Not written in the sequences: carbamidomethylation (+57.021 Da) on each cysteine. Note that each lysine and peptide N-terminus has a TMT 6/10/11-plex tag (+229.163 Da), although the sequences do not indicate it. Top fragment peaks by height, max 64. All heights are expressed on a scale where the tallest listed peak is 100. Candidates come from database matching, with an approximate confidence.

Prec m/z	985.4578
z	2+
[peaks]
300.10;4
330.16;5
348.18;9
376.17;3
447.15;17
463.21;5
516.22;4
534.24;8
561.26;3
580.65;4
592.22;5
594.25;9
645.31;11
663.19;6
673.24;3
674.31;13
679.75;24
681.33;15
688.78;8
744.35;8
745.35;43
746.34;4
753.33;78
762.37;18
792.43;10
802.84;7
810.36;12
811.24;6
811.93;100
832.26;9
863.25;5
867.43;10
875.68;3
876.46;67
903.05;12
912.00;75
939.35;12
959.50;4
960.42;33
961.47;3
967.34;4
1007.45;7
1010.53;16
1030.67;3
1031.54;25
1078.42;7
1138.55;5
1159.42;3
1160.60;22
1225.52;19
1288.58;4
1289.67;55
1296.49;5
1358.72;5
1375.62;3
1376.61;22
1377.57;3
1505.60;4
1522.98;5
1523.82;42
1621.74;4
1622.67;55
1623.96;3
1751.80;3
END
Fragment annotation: y3 +EAE at 348.18 | y4 +V at 447.15 | y5 +F at 594.25 | y6 +S at 681.33 | y7 +E at 810.36 | y8 +E at 939.35 | y9 +A at 1010.53 | y10 +Q at 1138.55 | y11 +S at 1225.52 | y12 +A at 1296.49 | b3 +SQ[Deamidated]D at 561.26 | b4 +L at 674.31 | b5 +A at 745.35 | b6 +S at 832.26 | b7 +Q at 960.42 | b8 +A at 1031.54 | b9 +E at 1160.60 | b10 +E at 1289.67 | b11 +S at 1376.61 | b12 +F at 1523.82 | b13 +V at 1622.67 | b14 +E at 1751.80 | y3-H2O at 330.16 | y7-H2O at 792.43 | b11-H2O at 1358.72 | b12-H2O at 1505.60 | b5 isotope at 746.34 | y7 isotope at 811.24 | b7 isotope at 961.47 | b11 isotope at 1377.57
ID: SQ[Deamidated]DLASQAEESFVEAE
Estimated probability: 80%
Neutral mass: 1968.901 Da

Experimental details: The sample comes from Escherichia coli. Conditions of this sample: strain: K-12 ΔrseA ΔrseP (KK377); material: cells; extract: membrane fraction; medium: L broth with 0.4% glucose, 1 mM IPTG, 1 mM cAMP; time: mid-log phase; method: TMT 6-plex, SPS-MS3, Orbitrap Fusion Lumos, CID ion trap MS2; tmt channels: RseP wild type and RseP(E23Q) mutant, 3 replicates each. Protease for the digest: trypsin. The fragment scans are low resolution (about ±0.5 m/z).